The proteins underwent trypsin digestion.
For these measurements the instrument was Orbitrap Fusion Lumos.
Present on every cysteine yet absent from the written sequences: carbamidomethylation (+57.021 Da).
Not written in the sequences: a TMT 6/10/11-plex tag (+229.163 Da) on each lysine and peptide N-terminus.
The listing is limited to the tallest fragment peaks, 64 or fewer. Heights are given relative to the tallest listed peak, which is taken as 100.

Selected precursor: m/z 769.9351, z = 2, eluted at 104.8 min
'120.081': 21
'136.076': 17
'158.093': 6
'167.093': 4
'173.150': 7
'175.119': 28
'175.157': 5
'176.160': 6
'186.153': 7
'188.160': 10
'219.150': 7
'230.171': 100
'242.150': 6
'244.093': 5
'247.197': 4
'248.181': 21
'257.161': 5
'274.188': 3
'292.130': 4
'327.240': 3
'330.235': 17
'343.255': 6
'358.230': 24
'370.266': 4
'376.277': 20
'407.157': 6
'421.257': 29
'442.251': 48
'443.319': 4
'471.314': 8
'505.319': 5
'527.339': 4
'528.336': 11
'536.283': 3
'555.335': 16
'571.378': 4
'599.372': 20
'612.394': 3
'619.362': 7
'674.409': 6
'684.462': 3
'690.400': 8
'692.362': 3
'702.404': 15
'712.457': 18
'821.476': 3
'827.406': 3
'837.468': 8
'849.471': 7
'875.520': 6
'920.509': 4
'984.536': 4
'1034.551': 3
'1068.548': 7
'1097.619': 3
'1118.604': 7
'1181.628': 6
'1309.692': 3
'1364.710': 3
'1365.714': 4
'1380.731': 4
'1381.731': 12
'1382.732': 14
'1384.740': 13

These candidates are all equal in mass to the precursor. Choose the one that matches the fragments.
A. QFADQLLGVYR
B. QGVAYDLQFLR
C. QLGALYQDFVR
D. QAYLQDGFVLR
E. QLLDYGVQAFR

Answer C: QLGALYQDFVR. b and y ions matched: 4 for A, 3 for B, 14 for C, 3 for D and 5 for E.

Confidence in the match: almost certain, 99%
Interpreted peaks: 175.119 = y1, 274.188 = y2, 421.257 = y3, 536.283 = y4, 827.406 = y6, 1068.548 = y9, 1181.628 = y10, 358.230 = b1, 471.314 = b2, 528.336 = b3, 599.372 = b4, 712.457 = b5, 875.520 = b6, 1118.604 = b8, 158.093 = y1-NH3, 257.161 = y2-NH3, 330.235 = a1, 443.319 = a2, 571.378 = a4, 684.462 = a5, 242.150 = LGA internal, 407.157 = YQD internal, 120.081 = imm F, 136.076 = imm Y, 230.171 = tag ion